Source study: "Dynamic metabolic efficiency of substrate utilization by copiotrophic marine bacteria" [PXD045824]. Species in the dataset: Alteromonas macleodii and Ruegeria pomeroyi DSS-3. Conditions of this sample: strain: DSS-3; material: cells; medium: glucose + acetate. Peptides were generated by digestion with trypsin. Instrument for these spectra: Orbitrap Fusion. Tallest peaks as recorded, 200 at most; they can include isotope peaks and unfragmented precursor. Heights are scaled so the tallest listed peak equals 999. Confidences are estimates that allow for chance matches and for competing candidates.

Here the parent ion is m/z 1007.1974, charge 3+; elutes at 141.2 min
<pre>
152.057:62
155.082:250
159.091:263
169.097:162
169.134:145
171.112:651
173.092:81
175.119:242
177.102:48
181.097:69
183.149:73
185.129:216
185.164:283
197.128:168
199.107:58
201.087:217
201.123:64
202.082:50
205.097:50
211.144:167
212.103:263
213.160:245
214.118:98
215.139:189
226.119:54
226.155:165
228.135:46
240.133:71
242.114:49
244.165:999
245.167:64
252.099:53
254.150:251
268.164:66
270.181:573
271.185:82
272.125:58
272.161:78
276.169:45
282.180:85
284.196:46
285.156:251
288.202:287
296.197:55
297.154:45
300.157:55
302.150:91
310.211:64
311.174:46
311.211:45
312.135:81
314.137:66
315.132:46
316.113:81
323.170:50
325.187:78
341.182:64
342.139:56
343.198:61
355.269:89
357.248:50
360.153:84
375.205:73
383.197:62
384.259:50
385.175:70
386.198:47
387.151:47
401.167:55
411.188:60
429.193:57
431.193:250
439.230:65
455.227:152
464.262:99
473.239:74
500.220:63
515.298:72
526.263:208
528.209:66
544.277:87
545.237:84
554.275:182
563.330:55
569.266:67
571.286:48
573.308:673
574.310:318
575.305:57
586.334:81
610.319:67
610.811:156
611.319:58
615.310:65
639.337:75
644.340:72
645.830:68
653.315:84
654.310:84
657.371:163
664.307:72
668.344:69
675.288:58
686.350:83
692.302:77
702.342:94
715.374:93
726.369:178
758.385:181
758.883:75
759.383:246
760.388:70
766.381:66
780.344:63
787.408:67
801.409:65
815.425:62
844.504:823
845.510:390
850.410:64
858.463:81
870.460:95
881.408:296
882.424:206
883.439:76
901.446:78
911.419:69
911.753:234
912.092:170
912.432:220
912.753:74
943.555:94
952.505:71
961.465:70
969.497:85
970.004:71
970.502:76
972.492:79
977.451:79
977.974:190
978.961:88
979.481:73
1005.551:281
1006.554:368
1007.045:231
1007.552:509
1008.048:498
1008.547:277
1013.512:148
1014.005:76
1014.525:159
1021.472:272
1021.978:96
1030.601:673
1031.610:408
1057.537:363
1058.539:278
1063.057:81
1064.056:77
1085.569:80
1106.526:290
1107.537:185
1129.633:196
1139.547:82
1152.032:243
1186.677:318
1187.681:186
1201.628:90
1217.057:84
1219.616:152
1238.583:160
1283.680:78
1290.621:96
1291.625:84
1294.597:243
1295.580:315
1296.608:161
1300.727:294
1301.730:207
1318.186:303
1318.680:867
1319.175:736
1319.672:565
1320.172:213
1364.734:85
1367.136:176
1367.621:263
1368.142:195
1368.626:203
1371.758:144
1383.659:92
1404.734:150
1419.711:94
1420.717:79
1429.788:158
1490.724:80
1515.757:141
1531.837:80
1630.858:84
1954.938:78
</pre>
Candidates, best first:
1) AAMEIHLDPGALAEATGANGVSVPALVAAFR: strong, 90%
Chemical formula: C133H215N37O41S
Calculated mass: 3018.5597 Da
Species: Ruegeria pomeroyi
Annotated peaks:
- 844.504: y8
- 1030.601: y10
- 1031.610: y10 13C
- 845.510: y8 13C
- 1186.677: y12
- 881.408: b8
- 1300.727: y13
- 1106.526: b11
- 175.119: y1
- 1301.730: y13 13C
- 1187.681: y12 13C
- 1107.537: b11 13C
- 1219.616: b12
- 1371.758: y14
- 464.262: y4
- 943.555: y9
- 1419.711: b14
- 1364.734: y28-H2O(2+)
- 653.315: b6
- 1490.724: b15
- 1420.717: b14 13C
- 645.830: b13(2+)
- 610.319: b12(2+)
- 766.381: b7
- 563.330: y5
Likely interfering peptide: AVNPGFENFSPSEAFKGFEAMWPTMPK [z=3] - b2 171.112, y2 244.165, b3 285.156, y3 375.205, b5 439.230, y5 573.308, y6 759.383, y8 961.465, y11 1294.597